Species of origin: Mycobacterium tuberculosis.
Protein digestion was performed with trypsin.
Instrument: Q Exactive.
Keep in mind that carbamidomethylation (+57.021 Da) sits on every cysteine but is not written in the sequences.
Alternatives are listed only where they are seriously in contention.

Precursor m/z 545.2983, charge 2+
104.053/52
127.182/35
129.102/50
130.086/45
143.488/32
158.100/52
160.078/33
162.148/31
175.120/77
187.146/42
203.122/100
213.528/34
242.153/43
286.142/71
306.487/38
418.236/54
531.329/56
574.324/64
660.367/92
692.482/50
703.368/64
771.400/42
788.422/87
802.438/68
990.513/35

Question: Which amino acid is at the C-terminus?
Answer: R, that is, arginine.

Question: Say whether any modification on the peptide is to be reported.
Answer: None.

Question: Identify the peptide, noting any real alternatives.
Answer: TSLQELTAAR (near certain)

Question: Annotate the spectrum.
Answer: y6 (660.367), y7 (788.422), y1 (175.120), y5 (531.329), y4 (418.236), y7-NH3 (771.400)

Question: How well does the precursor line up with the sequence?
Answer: theoretical_mz=545.2986; error=-0.5 ppm.

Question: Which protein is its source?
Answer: Ribonuclease 3 (rnc, P9WH03), residues 164 to 173.

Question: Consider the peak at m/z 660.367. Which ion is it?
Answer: Identity of m/z 660.367: y6 - the last 6 residues (ELTAAR), charge 1+.